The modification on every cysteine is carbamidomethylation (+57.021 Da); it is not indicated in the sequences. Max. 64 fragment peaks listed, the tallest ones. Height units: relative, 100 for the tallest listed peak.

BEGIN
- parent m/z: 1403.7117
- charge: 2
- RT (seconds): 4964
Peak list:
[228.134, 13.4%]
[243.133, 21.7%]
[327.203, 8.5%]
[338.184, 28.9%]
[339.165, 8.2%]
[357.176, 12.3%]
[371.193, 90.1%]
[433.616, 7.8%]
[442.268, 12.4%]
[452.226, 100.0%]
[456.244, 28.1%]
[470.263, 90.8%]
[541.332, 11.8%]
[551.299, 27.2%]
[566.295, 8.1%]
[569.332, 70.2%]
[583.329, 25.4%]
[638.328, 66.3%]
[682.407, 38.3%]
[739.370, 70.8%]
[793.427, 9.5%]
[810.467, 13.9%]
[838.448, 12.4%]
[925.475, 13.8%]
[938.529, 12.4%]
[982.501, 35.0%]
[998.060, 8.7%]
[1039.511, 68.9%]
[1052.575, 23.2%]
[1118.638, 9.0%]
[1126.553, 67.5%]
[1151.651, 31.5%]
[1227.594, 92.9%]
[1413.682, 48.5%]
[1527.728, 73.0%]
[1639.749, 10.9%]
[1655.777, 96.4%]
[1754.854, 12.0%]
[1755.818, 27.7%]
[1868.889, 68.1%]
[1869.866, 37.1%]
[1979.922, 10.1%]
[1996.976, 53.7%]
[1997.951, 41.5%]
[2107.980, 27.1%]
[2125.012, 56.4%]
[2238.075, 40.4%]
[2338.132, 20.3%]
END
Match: IEQVVLQQNVQNWTSGGSVTSVNYR - 99%
Chemical formula: C121H192N36O41; Precursor mass error: +1.5 ppm; Cleavages seen: 22 of 24; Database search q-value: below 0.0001; Source protein: Extracellular solute-binding protein, family 5 (Pden_1248, A1B1F9); Taxon: Paracoccus denitrificans; Residues whose order the peaks leave open: I1-E2, Y24-R25
Annotation: internal-QV = 228.13, b2 = 243.13, internal-QVV = 327.20, y2 = 338.18, internal-EQV-H2O = 339.17, internal-EQV = 357.18, b3 = 371.19, a4 = 442.27, y3 = 452.23, internal-EQVV = 456.24, b4 = 470.26, a5 = 541.33, y4 = 551.30, b5 = 569.33, y5 = 638.33, b6 = 682.41, y6 = 739.37, b7 = 810.47, y7 = 838.45, y8 = 925.48, b8 = 938.53, y9 = 982.50, y10 = 1039.51, b9 = 1052.58, y11 = 1126.55, b10 = 1151.65, y12 = 1227.59, y13 = 1413.68, y14 = 1527.73, y15 = 1655.78, y16 = 1754.85, y17 = 1868.89, y18-NH3 = 1979.92, y18 = 1996.98, y19-NH3 = 2107.98, y19 = 2125.01, y20 = 2238.08, b22-NH3 = 2338.13

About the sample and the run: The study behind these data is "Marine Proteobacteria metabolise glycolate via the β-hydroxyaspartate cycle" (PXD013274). The origin of the sample is Paracoccus denitrificans PD1222. Recorded for this sample: strain: PD1222; material: cells; time: mid-exponential phase; extract: SDS lysate, tryptic peptides (SP3). Proteins were proteolysed with trypsin. Instrument | Q Exactive.